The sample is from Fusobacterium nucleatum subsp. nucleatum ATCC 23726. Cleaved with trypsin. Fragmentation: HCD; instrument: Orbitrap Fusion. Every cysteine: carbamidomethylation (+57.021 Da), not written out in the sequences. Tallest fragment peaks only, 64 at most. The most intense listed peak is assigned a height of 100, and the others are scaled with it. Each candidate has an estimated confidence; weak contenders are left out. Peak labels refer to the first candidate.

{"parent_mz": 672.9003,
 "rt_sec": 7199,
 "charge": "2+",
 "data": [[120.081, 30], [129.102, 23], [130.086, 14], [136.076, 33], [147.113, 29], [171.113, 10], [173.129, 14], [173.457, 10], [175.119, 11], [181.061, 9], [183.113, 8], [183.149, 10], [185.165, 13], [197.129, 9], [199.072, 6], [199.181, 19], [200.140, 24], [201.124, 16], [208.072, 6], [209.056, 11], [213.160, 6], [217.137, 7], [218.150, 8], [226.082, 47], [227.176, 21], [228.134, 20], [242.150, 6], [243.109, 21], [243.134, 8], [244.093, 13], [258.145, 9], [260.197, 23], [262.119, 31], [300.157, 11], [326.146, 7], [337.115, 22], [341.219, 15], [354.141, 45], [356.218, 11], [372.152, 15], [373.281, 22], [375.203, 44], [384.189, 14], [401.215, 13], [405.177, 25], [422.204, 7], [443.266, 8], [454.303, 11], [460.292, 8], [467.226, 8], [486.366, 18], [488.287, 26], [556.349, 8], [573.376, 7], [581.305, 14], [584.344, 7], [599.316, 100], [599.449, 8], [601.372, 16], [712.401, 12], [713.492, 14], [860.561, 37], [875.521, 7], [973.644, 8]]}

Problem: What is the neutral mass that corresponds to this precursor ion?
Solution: (m/z − 1.00728) × 2 = 1343.786 Da.

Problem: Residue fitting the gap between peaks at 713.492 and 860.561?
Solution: For a gap of 147.069, the match is phenylalanine (F), with residue mass 147.068.

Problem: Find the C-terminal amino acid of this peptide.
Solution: Lysine (K)

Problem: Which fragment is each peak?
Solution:
147.11: y1 +K
260.20: y2 +L
373.28: y3 +L
486.37: y4 +L
599.45: y5 +I
713.49: y6 +N
860.56: y7 +F
973.64: y8 +I
244.09: b2 +EN
372.15: b3 +Q
129.10: y1-H2O
130.09: y1-NH3
226.08: b2-H2O
354.14: b3-H2O
467.23: b4-H2O
341.22: internal NIL
375.20: internal IFN
454.30: internal NILL
488.29: internal IFNI
120.08: imm. F

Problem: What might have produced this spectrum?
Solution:
- ENQIFNILLLK (99%)

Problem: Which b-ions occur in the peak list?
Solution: b2 and b3.